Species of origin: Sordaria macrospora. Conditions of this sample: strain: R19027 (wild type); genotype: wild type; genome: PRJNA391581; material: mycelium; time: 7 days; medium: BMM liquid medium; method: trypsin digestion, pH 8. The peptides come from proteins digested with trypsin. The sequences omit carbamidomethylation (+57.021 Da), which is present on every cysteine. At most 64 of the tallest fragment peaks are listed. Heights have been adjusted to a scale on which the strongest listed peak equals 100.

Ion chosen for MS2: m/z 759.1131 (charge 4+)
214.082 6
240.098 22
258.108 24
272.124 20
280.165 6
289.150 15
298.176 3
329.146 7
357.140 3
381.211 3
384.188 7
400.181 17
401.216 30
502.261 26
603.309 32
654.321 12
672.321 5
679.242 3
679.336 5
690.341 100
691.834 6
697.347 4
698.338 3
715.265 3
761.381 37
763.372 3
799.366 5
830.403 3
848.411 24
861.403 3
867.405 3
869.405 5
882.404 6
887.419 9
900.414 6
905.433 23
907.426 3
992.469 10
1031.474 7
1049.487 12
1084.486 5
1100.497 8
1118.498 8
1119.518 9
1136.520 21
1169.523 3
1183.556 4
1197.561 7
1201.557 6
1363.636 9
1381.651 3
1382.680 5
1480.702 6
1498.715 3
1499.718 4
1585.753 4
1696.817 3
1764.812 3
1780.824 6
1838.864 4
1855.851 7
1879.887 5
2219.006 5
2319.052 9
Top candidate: AAEQPTVTTGTETHATTTVSGSGSASTTPER
ID confidence: good, 90%
Modifications: none | Formula: C122H201N37O53 | Error: +2.1 ppm | Intensity explained: 73% | Backbone bonds with an ion: 13 of 30 | Taxon: Sordaria macrospora | Precursor neutral mass: 3032.423 Da
Ions assigned:
* 240.098 = int(EQ-18)
* 258.108 = int(EQ)
* 272.124 = b3
* 280.165 = int(PTV-18)
* 298.176 = int(PTV)
* 329.146 = int(AEQ)
* 384.188 = y3-17
* 400.181 = b4
* 401.216 = y3
* 502.261 = y4
* 603.309 = y5
* 672.321 = y6-18
* 679.336 = b7-18
* 690.341 = y6
* 697.347 = b7
* 761.381 = y7
* 830.403 = y8-18
* 848.411 = y8
* 887.419 = y9-18
* 905.433 = y9
* 992.469 = y10
* 1031.474 = y11-18
* 1049.487 = y11
* 1136.520 = y12
* 1169.523 = b12-17
* 1381.651 = y28(2+)
* 1780.824 = b18-18
* 1879.887 = b19-18
* 2219.006 = y23-17
* 2319.052 = y24-18